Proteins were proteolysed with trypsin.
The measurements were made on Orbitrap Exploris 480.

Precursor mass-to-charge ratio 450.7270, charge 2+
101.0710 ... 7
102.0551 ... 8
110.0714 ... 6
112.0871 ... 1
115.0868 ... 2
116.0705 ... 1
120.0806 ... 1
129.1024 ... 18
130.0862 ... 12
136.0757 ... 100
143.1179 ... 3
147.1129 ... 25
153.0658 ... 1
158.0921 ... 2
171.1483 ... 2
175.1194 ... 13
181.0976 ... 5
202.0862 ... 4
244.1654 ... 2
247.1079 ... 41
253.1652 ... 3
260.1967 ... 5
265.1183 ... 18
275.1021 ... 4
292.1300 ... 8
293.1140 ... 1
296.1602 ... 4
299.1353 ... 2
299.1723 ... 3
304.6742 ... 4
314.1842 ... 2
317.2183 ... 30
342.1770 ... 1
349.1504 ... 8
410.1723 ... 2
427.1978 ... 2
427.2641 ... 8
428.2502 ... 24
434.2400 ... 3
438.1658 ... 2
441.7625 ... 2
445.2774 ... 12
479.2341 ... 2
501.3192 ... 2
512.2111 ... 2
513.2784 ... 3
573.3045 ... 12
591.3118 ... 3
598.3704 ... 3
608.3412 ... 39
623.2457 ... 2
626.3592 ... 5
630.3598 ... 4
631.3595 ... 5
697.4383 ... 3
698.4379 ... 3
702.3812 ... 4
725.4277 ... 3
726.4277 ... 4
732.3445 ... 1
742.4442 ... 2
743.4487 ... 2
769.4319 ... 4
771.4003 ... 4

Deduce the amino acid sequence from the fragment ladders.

The precursor is at m/z 450.7270, its charge is 2+, and its neutral mass is 899.439 Da.

The y-ion series, read from the C-terminus, with a start of 19.018 (water plus a proton):
y1 147.1129: +128.0951 = K
y2 260.1967: +113.0838 = L/I
y3 317.2183: +57.0216 = G
y4 445.2774: +128.0591 = Q
y5 608.3412: +163.0638 = Y
y6 771.4003: +163.0591 = Y
The last y ion falls 129.05 short of MH+, which corresponds to E

So the match is EYYQGLK, and its mass works out to 899.439 Da. Caveat: nothing in these steps tells L from I.

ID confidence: near certain
Labelled peaks: {"136.0757": "immonium Y", "608.3412": "y5", "317.2183": "y3", "147.1129": "y1", "428.2502": "y4-NH3", "265.1183": "a2", "129.1024": "y1-H2O", "445.2774": "y4", "130.0862": "y1-NH3", "102.0551": "a1", "427.2641": "y4-H2O", "349.1504": "int(YQG)", "292.1300": "int(YQ)", "101.0710": "immonium Q", "260.1967": "y2", "275.1021": "b2-H2O", "296.1602": "y5-NH3(2+)", "771.4003": "y6", "304.6742": "y5(2+)", "591.3118": "y5-NH3", "299.1723": "int(QGL)", "623.2457": "b5-H2O", "438.1658": "b3-H2O", "512.2111": "int(YYQG)", "293.1140": "b2"}